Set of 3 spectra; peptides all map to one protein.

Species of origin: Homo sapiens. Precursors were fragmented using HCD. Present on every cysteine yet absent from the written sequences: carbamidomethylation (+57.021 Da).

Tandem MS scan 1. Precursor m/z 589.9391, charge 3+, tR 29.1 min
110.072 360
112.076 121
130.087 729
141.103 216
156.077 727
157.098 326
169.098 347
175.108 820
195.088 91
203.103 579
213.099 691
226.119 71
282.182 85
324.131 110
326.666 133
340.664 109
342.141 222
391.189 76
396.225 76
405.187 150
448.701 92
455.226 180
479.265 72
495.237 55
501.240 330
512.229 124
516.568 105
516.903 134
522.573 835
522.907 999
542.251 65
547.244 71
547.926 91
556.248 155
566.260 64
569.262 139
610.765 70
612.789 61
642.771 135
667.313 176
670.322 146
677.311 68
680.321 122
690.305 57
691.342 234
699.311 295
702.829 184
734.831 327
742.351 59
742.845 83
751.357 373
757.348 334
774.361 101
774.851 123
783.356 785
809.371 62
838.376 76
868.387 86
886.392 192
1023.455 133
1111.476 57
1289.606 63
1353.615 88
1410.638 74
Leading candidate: TTPALNM(ox)HESSQLEGH
Conf.: 99%
Close rivals: none in contention
Interpreted peaks: 156.08 y(1); 213.10 y(2); 342.14 y(3); 455.23 y(4); 670.32 y(6); 757.35 y(7); 886.39 y(8); 1023.46 y(9); 512.23 y(9)^2; 642.77 y(11)^2; 699.31 y(12)^2; 734.83 y(13)^2; 783.36 y(14)^2; 522.57 y(14)^3; 203.10 b(2); 195.09 y(2)-H2O; 324.13 y(3)-H2O; 566.26 y(5)-NH3; 868.39 y(8)-H2O; 610.77 y(11)-CH4SO^2; 667.31 y(12)-CH4SO^2; 690.31 y(12)-H2O^2; 702.83 y(13)-CH4SO^2; 751.36 y(14)-CH4SO^2; 175.11 a(2); 141.10 internal PA-CO; 169.10 internal PA; 282.18 internal PAL; 396.23 internal PALN; 680.32 internal PALNM(ox)H; 110.07 immonium H; 522.91 y(14)^3 iso1

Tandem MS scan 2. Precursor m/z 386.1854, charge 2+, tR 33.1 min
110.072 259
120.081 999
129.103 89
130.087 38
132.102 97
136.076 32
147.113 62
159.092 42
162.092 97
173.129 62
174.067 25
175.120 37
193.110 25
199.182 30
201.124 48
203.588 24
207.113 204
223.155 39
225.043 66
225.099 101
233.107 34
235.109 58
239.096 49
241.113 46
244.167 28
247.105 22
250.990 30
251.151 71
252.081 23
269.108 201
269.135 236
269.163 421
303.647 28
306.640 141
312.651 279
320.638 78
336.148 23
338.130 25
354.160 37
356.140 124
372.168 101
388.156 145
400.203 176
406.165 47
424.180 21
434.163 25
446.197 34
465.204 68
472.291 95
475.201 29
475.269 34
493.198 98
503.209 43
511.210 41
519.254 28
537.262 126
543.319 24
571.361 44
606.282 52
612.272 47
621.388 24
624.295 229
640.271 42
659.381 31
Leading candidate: FSHMHL
Conf.: 95%
Close rivals: none in contention
Interpreted peaks: 132.10 y(1); 269.16 y(2); 400.20 y(3); 537.26 y(4); 269.14 y(4)^2; 624.30 y(5); 312.65 y(5)^2; 235.11 b(2); 372.17 b(3); 503.21 b(4); 640.27 b(5); 320.64 b(5)^2; 251.15 y(2)-H2O; 519.25 y(4)-H2O; 606.28 y(5)-H2O; 303.65 y(5)-H2O^2; 354.16 b(3)-H2O; 207.11 a(2); 612.27 a(5); 225.10 internal SH; 241.11 internal HM-CO; 269.11 internal HM; 338.13 internal SHM-H2O; 356.14 internal SHM; 406.17 internal HMH; 493.20 internal SHMH; 110.07 immonium H; 120.08 immonium F

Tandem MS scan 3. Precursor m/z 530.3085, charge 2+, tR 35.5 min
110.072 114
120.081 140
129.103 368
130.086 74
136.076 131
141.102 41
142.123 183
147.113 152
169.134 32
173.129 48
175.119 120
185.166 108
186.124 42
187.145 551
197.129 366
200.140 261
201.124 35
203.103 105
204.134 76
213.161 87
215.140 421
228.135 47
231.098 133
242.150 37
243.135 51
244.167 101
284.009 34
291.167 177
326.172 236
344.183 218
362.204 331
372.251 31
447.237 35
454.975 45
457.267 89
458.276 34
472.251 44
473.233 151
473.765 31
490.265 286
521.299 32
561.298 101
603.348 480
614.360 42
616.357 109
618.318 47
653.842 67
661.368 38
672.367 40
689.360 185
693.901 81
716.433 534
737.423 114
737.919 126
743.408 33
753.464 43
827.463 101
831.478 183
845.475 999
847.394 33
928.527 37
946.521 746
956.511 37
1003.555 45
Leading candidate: ITELLQASGK
Conf.: 99%
Close rivals: none in contention
Interpreted peaks: 147.11 y(1); 204.13 y(2); 291.17 y(3); 362.20 y(4); 490.27 y(5); 603.35 y(6); 716.43 y(7); 845.48 y(8); 946.52 y(9); 473.77 y(9)^2; 215.14 b(2); 344.18 b(3); 457.27 b(4); 129.10 y(1)-H2O; 130.09 y(1)-NH3; 186.12 y(2)-H2O; 472.25 y(5)-H2O; 473.23 y(5)-NH3; 827.46 y(8)-H2O; 197.13 b(2)-H2O; 326.17 b(3)-H2O; 187.15 a(2); 521.30 p-H2O^2; 203.10 internal TE-CO; 231.10 internal TE; 242.15 internal LQ; 243.14 internal EL

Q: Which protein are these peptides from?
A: S-adenosylmethionine sensor upstream of mTORC1 (SAMTOR, Q1RMZ1).

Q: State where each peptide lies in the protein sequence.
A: TTPALNMHESSQLEGH (129-144), ITELLQASGK (156-165), FSHMHL (310-315).

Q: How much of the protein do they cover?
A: 32 of 405 residues (8%).